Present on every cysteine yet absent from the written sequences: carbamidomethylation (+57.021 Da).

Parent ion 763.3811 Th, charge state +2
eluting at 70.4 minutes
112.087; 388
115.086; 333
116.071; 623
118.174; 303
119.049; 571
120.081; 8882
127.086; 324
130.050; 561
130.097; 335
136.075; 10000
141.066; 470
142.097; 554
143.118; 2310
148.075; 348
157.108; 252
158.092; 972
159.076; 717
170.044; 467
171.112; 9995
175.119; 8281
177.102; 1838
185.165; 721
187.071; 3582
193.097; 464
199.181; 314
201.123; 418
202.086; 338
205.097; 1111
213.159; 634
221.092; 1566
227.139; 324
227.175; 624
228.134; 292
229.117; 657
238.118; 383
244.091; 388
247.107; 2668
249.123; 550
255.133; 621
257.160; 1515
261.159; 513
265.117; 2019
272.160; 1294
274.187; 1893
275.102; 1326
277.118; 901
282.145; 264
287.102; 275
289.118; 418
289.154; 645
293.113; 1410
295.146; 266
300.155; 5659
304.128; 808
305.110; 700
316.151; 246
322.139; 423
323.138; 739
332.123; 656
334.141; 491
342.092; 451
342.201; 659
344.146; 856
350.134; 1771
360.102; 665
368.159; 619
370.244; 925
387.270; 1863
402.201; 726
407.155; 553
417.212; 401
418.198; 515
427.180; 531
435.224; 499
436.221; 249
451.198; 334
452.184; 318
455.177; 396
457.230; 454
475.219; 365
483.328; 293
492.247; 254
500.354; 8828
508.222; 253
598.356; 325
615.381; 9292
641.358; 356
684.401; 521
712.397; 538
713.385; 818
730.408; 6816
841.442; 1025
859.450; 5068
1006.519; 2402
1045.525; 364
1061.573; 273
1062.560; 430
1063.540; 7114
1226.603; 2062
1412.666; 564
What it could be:
- LGEYGFQ[Deamidated]N[Deamidated]DILVR - 99%
PTMs: deamidation on Q7 and deamidation on N8; Chemical formula: C69H104N16O23; Calculated monoisotopic mass: 1524.7460 Da; Precursor error: +1.1 ppm; Protein match: Albumin (ALB, A0A6I9IHM8); Position in protein: 421-433; Protein's organism: Vicugna pacos; Precursor neutral mass: 1524.748 Da
Fragment matches: [(112.087, "imm. R-17"), (120.081, "imm. F"), (136.075, "imm. Y"), (143.118, "a2"), (157.108, "y1-18"), (158.092, "y1-17"), (159.076, "int(GE-28)"), (171.112, "b2"), (175.119, "y1"), (177.102, "int(GF-28)"), (185.165, "int(LV-28)"), (187.071, "int(GE)"), (193.097, "int(YG-28)"), (199.181, "int(IL-28)"), (201.123, "int(DI-28)"), (205.097, "int(GF)"), (213.159, "int(LV)"), (221.092, "int(YG)"), (227.175, "int(IL)"), (229.117, "int(DI)"), (249.123, "int(FQ[Deamidated]-28)"), (257.160, "y2-17"), (265.117, "int(EY-28)"), (272.160, "a3"), (274.187, "y2"), (275.102, "int(EY-18)"), (277.118, "int(FQ[Deamidated])"), (282.145, "b3-18"), (293.113, "int(EY)"), (300.155, "b3"), (332.123, "int(GEY-18)"), (334.141, "int(GFQ[Deamidated])"), (342.201, "int(DIL)"), (344.146, "int(N[Deamidated]DI)"), (350.134, "int(GEY)"), (360.102, "int(Q[Deamidated]N[Deamidated]D)"), (368.159, "int(YGF)"), (370.244, "y3-17"), (387.270, "y3"), (407.155, "int(GEYG)"), (457.230, "int(N[Deamidated]DIL)"), (483.328, "y4-17"), (500.354, "y4"), (598.356, "y5-17"), (615.381, "y5"), (712.397, "y6-18"), (713.385, "y6-17"), (730.408, "y6"), (841.442, "y7-18"), (859.450, "y7"), (1006.519, "y8"), (1045.525, "y9-18"), (1063.540, "y9"), (1226.603, "y10"), (1412.666, "y12")]

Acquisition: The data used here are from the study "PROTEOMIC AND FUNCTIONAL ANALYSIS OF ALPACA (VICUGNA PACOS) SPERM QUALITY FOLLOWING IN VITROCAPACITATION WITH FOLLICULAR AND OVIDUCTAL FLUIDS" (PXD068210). Sample source (organism): Vicugna pacos. The protein sample was treated with trypsin for digestion. Instrument: Q Exactive (fragmentation by HCD).